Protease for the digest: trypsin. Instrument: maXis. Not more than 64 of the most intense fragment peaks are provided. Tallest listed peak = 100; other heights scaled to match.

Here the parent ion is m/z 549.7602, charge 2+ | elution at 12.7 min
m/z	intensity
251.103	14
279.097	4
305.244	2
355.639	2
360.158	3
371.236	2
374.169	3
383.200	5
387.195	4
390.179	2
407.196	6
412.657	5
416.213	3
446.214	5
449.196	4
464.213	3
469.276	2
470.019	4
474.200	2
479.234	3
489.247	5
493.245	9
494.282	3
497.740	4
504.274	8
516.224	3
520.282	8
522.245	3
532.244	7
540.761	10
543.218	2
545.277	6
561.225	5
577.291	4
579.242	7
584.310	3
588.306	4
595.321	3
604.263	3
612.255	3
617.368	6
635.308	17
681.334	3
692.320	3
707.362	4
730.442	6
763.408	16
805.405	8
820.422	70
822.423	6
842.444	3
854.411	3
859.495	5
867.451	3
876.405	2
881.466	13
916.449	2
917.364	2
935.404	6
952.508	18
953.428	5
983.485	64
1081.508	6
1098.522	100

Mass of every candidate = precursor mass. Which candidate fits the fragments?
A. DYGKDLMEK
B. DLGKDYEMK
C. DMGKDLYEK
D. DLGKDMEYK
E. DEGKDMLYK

Candidate A.

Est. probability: 99%
Explained peaks:
251.103,a(2)
279.097,b(2)
360.158,int(DLM)
407.196,y(3)
464.213,b(4)
520.282,y(4)
540.761,prec-H2O²⁺
561.225,b(5)-H2O
579.242,b(5)
635.308,y(5)
692.320,b(6)
763.408,y(6)
820.422,y(7)
983.485,y(8)